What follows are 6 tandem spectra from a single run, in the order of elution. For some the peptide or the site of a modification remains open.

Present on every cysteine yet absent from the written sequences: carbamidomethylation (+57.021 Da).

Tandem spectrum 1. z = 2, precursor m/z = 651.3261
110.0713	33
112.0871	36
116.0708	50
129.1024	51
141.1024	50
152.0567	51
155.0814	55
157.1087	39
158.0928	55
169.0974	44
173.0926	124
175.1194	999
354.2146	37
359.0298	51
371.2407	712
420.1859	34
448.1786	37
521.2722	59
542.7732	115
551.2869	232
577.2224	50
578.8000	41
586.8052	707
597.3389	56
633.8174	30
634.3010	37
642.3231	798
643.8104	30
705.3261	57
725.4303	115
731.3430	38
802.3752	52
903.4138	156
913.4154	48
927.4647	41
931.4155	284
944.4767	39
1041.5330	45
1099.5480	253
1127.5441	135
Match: no peptide assigned

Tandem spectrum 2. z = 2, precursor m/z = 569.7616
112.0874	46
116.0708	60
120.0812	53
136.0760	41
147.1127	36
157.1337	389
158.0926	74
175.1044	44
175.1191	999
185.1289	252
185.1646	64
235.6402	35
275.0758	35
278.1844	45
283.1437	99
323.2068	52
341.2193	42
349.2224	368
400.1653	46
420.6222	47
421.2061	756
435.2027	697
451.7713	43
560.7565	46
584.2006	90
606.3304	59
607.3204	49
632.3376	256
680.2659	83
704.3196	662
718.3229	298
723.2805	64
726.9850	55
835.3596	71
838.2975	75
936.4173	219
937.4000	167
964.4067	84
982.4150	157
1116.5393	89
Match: ALVDAPDMER + a sodium ion in place of a proton (+21.982 Da) (site open)
P(correct): 0.90
Identified fragments:
175.1191 → y(1)
435.2027 → y(3)
718.3229 → y(6)
185.1289 → b(2)
421.2061 → b(4)
704.3196 → b(7)
835.3596 → b(8)
964.4067 → b(9)
158.0926 → y(1)-NH3
838.2975 → y(7)-NH3
157.1337 → a(2)
936.4173 → a(9)
560.7565 → precursor-H2O²⁺
112.0874 → imm. R-NH3

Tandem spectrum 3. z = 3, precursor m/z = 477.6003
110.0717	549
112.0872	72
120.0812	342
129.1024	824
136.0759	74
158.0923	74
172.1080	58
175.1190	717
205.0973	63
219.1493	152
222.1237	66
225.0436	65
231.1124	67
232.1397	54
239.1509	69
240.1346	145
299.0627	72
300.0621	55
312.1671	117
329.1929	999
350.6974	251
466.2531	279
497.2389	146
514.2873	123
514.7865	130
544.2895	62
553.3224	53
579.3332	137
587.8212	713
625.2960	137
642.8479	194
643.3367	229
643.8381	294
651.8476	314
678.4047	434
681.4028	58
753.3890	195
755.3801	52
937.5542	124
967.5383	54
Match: KQFVIDVLHPGR, carrying a sodium ion in place of a proton (+21.982 Da) at an undetermined site
P(correct): 0.90
Identified fragments:
175.1190 → y(1)
232.1397 → y(2)
329.1929 → y(3)
466.2531 → y(4)
579.3332 → y(5)
678.4047 → y(6)
514.2873 → y(9)²⁺
587.8212 → y(10)²⁺
651.8476 → y(11)²⁺
753.3890 → b(6)
158.0923 → y(1)-NH3
312.1671 → y(3)-NH3
642.8479 → y(11)-H2O²⁺
643.3367 → y(11)-NH3²⁺
239.1509 → b(2)-H2O
240.1346 → b(2)-NH3
497.2389 → internal-FVID(na)
110.0717 → imm. H
112.0872 → imm. R-NH3
120.0812 → imm. F
514.7865 → y(9)²⁺ 13C
643.8381 → y(11)-NH3²⁺ 13C

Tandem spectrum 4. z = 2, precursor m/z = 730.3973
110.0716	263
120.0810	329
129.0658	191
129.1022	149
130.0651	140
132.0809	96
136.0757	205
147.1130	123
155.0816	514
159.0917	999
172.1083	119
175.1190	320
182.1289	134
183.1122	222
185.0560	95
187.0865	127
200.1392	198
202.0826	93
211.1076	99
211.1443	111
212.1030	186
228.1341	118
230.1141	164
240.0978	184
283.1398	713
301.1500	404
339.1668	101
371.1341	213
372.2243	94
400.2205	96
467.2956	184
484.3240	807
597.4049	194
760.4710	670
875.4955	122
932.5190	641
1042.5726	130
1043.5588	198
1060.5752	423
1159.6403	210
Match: ATQVQGDYLPIVR
P(correct): 0.99
Identified fragments:
175.1190 → y(1)
484.3240 → y(4)
597.4049 → y(5)
760.4710 → y(6)
875.4955 → y(7)
932.5190 → y(8)
1060.5752 → y(9)
1159.6403 → y(10)
301.1500 → b(3)
400.2205 → b(4)
467.2956 → y(4)-NH3
372.2243 → y(6)-NH3²⁺
1042.5726 → y(9)-H2O
1043.5588 → y(9)-NH3
155.0816 → b(2)-H2O
283.1398 → b(3)-H2O
200.1392 → internal-QV-CO
211.1443 → internal-LP
212.1030 → internal-TQ-H2O
228.1341 → internal-QV
230.1141 → internal-TQ
136.0757 → imm. Y

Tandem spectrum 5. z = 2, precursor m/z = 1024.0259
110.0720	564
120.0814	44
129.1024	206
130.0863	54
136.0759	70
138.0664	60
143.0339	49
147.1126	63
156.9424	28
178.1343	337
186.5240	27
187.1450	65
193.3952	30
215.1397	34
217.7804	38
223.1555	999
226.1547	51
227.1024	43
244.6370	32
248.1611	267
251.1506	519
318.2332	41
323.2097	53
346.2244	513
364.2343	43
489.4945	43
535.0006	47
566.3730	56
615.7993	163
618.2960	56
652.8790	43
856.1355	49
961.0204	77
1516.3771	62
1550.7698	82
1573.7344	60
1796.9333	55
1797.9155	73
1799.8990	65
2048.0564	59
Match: HILQQLETMNIVELDTK with a sodium ion in place of a proton (+21.982 Da); the site is not settled
P(correct): 0.40
Other possibilities: something unlisted [0.60]
Identified fragments:
147.1126 → y(1)
248.1611 → y(2)
251.1506 → b(2)
364.2343 → b(3)
615.7993 → b(10)²⁺
1799.8990 → b(15)
129.1024 → y(1)-H2O
130.0863 → y(1)-NH3
346.2244 → b(3)-H2O
223.1555 → a(2)
110.0720 → imm. H

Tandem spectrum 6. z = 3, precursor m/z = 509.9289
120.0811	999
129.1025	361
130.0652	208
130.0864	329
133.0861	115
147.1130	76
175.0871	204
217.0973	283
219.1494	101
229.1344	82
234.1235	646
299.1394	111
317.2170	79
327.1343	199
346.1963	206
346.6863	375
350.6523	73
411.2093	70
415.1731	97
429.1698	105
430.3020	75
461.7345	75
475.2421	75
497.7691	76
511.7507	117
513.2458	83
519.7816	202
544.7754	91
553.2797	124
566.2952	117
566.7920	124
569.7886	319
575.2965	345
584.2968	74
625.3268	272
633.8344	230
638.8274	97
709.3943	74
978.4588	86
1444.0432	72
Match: NFVETVELQIGLK plus a calcium ion in place of two protons (+37.947 Da), site not determined
P(correct): 0.90
From protein: Large ribosomal subunit protein uL1y (RPL10AB, P59230)
Taxon: Arabidopsis thaliana
Identified fragments:
147.1130 → y(1)
317.2170 → y(3)
430.3020 → y(4)
519.7816 → y(9)²⁺
584.2968 → y(10)²⁺
633.8344 → y(11)²⁺
129.1025 → y(1)-H2O
130.0864 → y(1)-NH3
411.2093 → y(7)-NH3²⁺
575.2965 → y(10)-H2O²⁺
625.3268 → y(11)-NH3²⁺
234.1235 → a(2)
120.0811 → imm. F

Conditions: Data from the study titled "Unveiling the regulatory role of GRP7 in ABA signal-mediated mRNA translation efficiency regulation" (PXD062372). Source organism: Arabidopsis thaliana. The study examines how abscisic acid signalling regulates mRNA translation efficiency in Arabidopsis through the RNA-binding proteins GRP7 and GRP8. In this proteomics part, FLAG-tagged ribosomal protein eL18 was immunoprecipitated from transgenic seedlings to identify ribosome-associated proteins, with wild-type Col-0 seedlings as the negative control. Recorded for this sample: material: seedlings, 3 days old; strain: Col-0; genotype: pACTIN2::FLAG-eL18y transgenic; extract: anti-FLAG immunoprecipitate; method: in-gel digest, nanoLC-MS/MS Q Exactive. Digestion of the proteins employed trypsin. For these spectra the fragmentation method was HCD.